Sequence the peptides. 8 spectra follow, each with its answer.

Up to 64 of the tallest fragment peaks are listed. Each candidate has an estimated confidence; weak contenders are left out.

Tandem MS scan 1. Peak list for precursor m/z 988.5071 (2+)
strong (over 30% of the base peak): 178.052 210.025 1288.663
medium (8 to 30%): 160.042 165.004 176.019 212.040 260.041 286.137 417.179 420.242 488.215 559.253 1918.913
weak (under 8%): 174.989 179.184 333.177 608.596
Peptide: DLGMAAKPLVSEEVDSSVK isolated at M+1, 90%
Modified residues: none
Monoisotopic mass: 1973.9980 Da
Cleavages seen: 6 of 18
Neutral mass: 1975.000 Da (M+1 peak)
Residues the ladder does not order: D1-G3, P8-D15, S16-K19
Fragment ions:
y(4)	420.24
y(12)	1288.66
b(3)	286.14
b(4)	417.18
b(5)	488.22
b(6)	559.25

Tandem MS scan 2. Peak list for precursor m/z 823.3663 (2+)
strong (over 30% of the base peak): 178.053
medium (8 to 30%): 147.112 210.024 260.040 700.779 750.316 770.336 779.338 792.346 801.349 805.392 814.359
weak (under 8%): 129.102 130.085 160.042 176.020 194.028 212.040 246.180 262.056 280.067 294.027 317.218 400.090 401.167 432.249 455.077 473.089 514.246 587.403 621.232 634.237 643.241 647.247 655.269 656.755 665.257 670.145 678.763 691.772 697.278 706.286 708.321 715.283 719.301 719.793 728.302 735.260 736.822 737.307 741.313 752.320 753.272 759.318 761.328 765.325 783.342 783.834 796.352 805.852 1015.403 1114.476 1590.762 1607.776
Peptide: ETSTIVGDGSTQDAVK + a calcium ion in place of two protons (+37.947 Da) (site open), 90%
Neutral mass: 1644.718 Da
Fragment ions:
y(1)	147.11
y(2)	246.18
y(3)	317.22
y(4)	432.25
y(8)	805.39
y(10)	1015.40
y(11)	1114.48
y(14)^2+	708.32
y(1)-18	129.10
y(1)-17	130.09
y(15)-17^2+	750.32
b(4)-18	401.17
b(5)-18	514.25
precursor-18^2+	814.36

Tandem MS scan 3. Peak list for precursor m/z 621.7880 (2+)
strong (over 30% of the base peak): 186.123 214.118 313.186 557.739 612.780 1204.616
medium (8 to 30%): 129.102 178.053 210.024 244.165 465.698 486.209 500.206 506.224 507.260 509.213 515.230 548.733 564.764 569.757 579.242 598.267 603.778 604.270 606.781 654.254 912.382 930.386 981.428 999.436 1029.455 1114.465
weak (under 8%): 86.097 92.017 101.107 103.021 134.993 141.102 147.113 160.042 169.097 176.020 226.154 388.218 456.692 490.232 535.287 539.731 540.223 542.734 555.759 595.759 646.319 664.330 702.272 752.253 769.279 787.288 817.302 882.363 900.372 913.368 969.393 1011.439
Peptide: NVVLDEFGSPK with a calcium ion in place of two protons (+37.947 Da); the site is not settled, 90%
Neutral mass: 1241.561 Da
Fragment ions:
y(1)	147.11
y(2)	244.17
y(4)	388.22
y(5)	535.29
y(6)	664.33
y(7)	817.30
y(8)	930.39
y(8)^2+	465.70
y(9)	1029.46
y(9)^2+	515.23
y(10)^2+	564.76
b(2)	214.12
b(3)	313.19
b(5)	579.24
b(8)	912.38
y(1)-18	129.10
y(2)-18	226.15
y(6)-18	646.32
y(8)-17	913.37
y(8)-18^2+	456.69
y(9)-18	1011.44
y(9)-18^2+	506.22
y(10)-18^2+	555.76
a(2)	186.12
precursor-18^2+	612.78
L/I immonium	86.10
K immonium	101.11

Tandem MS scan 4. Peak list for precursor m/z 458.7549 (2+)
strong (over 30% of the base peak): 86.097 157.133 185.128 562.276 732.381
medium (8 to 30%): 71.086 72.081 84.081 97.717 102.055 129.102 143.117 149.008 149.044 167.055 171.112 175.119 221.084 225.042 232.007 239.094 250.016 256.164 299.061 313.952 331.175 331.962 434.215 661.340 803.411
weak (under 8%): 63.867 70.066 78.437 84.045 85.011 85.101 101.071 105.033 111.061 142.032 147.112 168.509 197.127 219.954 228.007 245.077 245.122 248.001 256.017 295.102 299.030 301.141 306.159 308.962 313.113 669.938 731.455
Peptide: LAAVQQMR, 99%
Modified residues: none
Monoisotopic mass: 915.4960 Da
Cleavages seen: 7 of 7
Neutral mass: 915.495 Da
Residues the ladder does not order: none
Fragment ions:
y(1)	175.12
y(2)	306.16
y(3)	434.22
y(4)	562.28
y(5)	661.34
y(5)^2+	331.18
y(6)	732.38
y(7)	803.41
b(2)	185.13
b(3)	256.16
a(2)	157.13
int(AV-28)	143.12
int(AV)	171.11
V immonium	72.08
Q-17 immonium	84.05
L/I immonium	86.10
Q immonium	101.07

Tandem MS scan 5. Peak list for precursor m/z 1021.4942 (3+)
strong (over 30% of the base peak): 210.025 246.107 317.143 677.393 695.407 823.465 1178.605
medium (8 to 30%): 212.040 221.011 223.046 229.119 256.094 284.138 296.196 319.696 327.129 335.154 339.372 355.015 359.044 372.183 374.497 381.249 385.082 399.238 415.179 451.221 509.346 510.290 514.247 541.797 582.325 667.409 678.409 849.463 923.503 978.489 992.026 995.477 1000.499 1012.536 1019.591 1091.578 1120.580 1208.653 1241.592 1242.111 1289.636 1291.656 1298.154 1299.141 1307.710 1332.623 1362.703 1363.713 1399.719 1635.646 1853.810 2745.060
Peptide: EGKGPILPWMVVEDDESSLRQDLMASGT isolated at M+2, 90%
Modified residues: none
Monoisotopic mass: 3059.4580 Da
Cleavages seen: 9 of 27
Neutral mass: 3061.461 Da (M+2 peak)
Residues the ladder does not order: E1-G4, P5-I6, P8-V11, E13-S17, S18-D22, A25-T28
Fragment ions:
y(4)	335.15
y(11)	1178.61
b(4)	372.18
b(6)	582.33
b(7)	695.41
b(11)	1208.65
b(12)	1307.71
b(22)^2+	1241.59
b(23)^2+	1298.15
y(3)-18	246.11
y(4)-18	317.14
b(5)-18	451.22
b(7)-18	677.39
b(10)-18	1091.58
b(23)-17^2+	1289.64
a(7)	667.41
int(VE)	229.12
int(PW)	284.14
int(GPIL)	381.25
int(PWM)	415.18
int(PWMV)	514.25

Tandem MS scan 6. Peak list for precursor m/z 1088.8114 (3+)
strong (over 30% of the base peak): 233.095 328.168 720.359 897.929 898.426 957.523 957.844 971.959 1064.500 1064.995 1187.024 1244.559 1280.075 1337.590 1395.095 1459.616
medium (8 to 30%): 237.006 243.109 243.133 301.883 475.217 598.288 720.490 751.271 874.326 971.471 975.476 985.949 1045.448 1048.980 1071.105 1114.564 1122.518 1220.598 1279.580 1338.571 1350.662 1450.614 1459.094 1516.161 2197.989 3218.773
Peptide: MTLEDDADEDWFPEEPFEAFKEMRER isolated at M+2, 90%
Modified residues: none
Monoisotopic mass: 3261.3907 Da
Cleavages seen: 9 of 25
Neutral mass: 3263.412 Da (M+2 peak)
Residues the ladder does not order: M1-T2, A7-D10, P13-F17, E18-K21, E22-R26
Fragment ions:
y(5)	720.36
y(9)^2+	598.29
y(14)^2+	897.93
y(15)^2+	971.47
y(16)^2+	1064.50
y(20)^2+	1279.58
y(23)^2+	1459.09
b(2)	233.10
b(4)	475.22
y(23)-17^2+	1450.61
b(3)-18	328.17
y(14)^2+ isotope	898.43
y(16)^2+ isotope	1065.00
y(20)^2+ isotope	1280.08

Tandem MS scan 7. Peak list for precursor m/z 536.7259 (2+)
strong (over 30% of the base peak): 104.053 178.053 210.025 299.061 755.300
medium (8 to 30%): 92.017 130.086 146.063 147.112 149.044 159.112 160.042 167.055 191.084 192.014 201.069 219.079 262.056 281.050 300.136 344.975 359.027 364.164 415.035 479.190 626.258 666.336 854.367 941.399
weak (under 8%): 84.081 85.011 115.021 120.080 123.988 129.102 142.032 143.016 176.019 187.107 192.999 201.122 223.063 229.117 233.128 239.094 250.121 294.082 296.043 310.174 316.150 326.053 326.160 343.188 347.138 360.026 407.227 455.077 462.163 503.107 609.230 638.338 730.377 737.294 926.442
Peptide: MSVEFDNCK, 99%
Modified residues: none
Monoisotopic mass: 1071.4365 Da
Cleavages seen: 8 of 8
Neutral mass: 1071.437 Da
Residues the ladder does not order: none
Fragment ions:
y(1)	147.11
y(2)	250.12
y(3)	364.16
y(4)	479.19
y(5)	626.26
y(6)	755.30
y(7)	854.37
y(8)	941.40
b(2)	219.08
y(1)-18	129.10
y(1)-17	130.09
y(3)-17	347.14
y(4)-17	462.16
y(5)-17	609.23
y(6)-18	737.29
b(2)-18	201.07
b(3)-18	300.14
a(2)	191.08
int(SVE)	316.15
K-17 immonium	84.08
M immonium	104.05
F immonium	120.08

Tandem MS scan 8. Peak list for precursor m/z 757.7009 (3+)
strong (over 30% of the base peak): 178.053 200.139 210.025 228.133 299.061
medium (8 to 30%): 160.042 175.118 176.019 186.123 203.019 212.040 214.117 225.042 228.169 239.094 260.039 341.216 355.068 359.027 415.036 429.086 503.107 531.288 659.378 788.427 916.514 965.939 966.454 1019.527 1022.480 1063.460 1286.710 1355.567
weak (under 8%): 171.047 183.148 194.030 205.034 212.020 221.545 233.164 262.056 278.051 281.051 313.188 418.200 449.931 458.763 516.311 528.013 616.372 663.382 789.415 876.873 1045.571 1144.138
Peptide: NLIEQAEQDYEKEKLNER and a sodium ion in place of a proton (+21.982 Da), position not fixed by the fragments, 90%
Neutral mass: 2270.081 Da
Fragment ions:
y(1)	175.12
y(3)	418.20
y(4)	531.29
y(5)	659.38
y(6)	788.43
y(7)	916.51
y(7)^2+	458.76
y(8)	1045.57
y(15)^2+	965.94
y(16)^2+	1022.48
b(2)	228.13
b(3)	341.22
b(9)	1063.46
b(11)	1355.57
a(2)	200.14

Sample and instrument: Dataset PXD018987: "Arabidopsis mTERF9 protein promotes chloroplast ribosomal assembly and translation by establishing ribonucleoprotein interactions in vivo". The sample originates from Arabidopsis thaliana. The study defines the in vivo protein interactome of the chloroplast mTERF9 protein in Arabidopsis by co-immunoprecipitation followed by mass spectrometry. Immunoprecipitates from the mTERF9 bait line are compared with wild-type controls, each in triplicate and each done in two conditions, coded as with and without (probably RNase treatment). Digestion was done with trypsin. Instrument used: Q Exactive.